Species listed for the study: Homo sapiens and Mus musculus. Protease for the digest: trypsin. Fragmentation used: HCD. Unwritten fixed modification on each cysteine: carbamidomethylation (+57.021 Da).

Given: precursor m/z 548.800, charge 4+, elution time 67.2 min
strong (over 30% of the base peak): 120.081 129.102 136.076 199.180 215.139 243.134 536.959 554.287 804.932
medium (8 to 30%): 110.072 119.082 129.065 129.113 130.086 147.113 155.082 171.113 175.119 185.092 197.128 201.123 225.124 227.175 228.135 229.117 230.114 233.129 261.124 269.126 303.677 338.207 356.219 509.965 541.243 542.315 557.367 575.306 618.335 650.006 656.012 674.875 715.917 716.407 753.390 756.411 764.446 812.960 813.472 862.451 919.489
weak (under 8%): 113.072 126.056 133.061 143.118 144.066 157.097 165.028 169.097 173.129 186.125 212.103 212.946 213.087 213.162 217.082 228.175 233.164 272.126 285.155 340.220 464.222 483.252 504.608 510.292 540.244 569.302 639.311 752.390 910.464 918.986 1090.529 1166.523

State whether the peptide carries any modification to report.
No modifications to list.

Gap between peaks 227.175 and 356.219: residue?
Subtraction gives 129.044, which matches the residue mass of glutamate (E) (129.043).

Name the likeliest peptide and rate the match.
1. LLEIDPYLKPFAADFQRR	0.99

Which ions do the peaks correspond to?
F immonium (120.081); R immonium (129.113); Y immonium (136.076); y1 (175.119); int(DP-28) (185.092); a2 (199.180); int(ID-28) (201.123); int(DP) (213.087); int(LE-28) (215.139); int(LE-18) (225.124); b2 (227.175); int(ID) (229.117); int(PY-28) (233.129); int(LE) (243.134); int(PY) (261.124); y4^2 (303.677); b3-18 (338.207); b3 (356.219); y12^3 (504.608); y13^3 (536.959); y9^2 (554.287); y14^3 (575.306); y10^2 (618.335); y16^3 (656.012); y11^2 (674.875); y12^2 (756.411); y13^2 (804.932); y14^2 (862.451); y15^2 (918.986); y15^2 iso1 (919.489); y9-17 (1090.529)

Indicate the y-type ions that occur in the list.
y1, y4, y9, y10, y11, y12, y13, y14, y15 and y16.

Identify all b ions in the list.
b2 and b3.